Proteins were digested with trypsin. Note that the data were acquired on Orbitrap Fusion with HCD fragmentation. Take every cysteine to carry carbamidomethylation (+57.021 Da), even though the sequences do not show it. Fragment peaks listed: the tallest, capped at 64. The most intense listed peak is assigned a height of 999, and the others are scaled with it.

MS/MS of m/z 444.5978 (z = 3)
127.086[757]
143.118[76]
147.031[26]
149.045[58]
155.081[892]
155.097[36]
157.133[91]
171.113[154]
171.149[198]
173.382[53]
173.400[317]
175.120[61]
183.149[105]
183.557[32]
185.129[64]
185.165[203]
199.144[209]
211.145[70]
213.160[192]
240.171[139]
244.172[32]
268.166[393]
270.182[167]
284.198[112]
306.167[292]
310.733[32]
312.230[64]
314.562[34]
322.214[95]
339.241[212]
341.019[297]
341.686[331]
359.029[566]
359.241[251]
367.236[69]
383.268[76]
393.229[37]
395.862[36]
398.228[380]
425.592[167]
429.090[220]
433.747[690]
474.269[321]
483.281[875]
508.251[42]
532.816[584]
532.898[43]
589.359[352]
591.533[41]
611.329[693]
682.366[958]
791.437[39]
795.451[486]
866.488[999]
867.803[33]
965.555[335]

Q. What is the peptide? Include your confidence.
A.
#1 GPLVVALAHDLAR (0.99)

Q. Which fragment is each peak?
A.
175.120: y1
359.241: y3
474.269: y4
611.329: y5
306.167: y5++
682.366: y6
341.686: y6++
795.451: y7
398.228: y7++
866.488: y8
433.747: y8++
965.555: y9
483.281: y9++
532.816: y10++
589.359: y11++
425.592: y12+++
155.081: b2
268.166: b3
367.236: b4
127.086: a2
240.171: a3
339.241: a4
143.118: internal-VA-CO
157.133: internal-AL-CO
171.113: internal-VA
171.149: internal-VV-CO
183.149: internal-PL-CO
185.129: internal-AL
185.165: internal-LV-CO
199.144: internal-VV
211.145: internal-PL
213.160: internal-LV
270.182: internal-VVA
284.198: internal-VAL
312.230: internal-LVV
383.268: internal-LVVA
393.229: internal-ALAH